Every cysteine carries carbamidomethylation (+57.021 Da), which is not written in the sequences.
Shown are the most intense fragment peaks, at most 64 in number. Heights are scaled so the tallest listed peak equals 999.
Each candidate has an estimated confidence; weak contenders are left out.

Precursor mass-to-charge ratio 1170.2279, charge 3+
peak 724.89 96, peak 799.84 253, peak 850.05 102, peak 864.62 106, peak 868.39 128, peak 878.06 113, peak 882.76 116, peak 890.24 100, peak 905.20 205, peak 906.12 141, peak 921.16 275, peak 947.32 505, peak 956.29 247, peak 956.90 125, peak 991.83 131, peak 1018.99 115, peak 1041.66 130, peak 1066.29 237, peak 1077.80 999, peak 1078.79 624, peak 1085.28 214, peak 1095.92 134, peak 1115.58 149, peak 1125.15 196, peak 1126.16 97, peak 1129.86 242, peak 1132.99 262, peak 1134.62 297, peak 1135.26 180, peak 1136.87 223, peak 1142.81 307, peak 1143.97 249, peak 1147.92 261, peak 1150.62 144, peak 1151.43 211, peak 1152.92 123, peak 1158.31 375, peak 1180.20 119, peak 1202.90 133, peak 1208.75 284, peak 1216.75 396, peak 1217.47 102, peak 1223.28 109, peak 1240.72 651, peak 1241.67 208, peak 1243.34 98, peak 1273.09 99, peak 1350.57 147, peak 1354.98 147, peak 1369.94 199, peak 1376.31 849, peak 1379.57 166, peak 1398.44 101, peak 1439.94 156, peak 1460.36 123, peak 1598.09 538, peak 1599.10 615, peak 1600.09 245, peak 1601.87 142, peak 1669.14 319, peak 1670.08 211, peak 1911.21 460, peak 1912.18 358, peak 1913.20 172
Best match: DTGWNTPIHVDAASGGFIAPFLYPDLEWDFR isolated at M+1 [0.25] or DTGWN(deam)TPIHVDAASGGFIAPFLYPDLEWDFR [0.25]
Explained peaks, taking the likeliest candidate: y8 at 1077.80, y9 at 1240.72, y8 isotope at 1078.79, y12 isotope at 1599.10, y12 at 1598.09, b19-H2O++ at 947.32, b19 at 1911.21, b19 isotope at 1912.18, y13 at 1669.14, y12++ at 799.84, b19++ or y15-H2O++ at 956.29, y20++ at 1136.87, y13 isotope at 1670.08, y9 isotope at 1241.67, b26-H2O++ at 1369.94

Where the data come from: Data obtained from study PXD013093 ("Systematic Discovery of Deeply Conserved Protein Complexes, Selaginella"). Sample organism: Selaginella moellendorffii. Experimental condition: run type: fraction series; material: green tissue; extract: native protein extract, size exclusion chromatography; fraction: SEC fraction 33. For digestion, trypsin was used. These spectra were measured on Orbitrap Fusion Lumos. Low-resolution MS/MS; allow 0.5 m/z on fragment masses.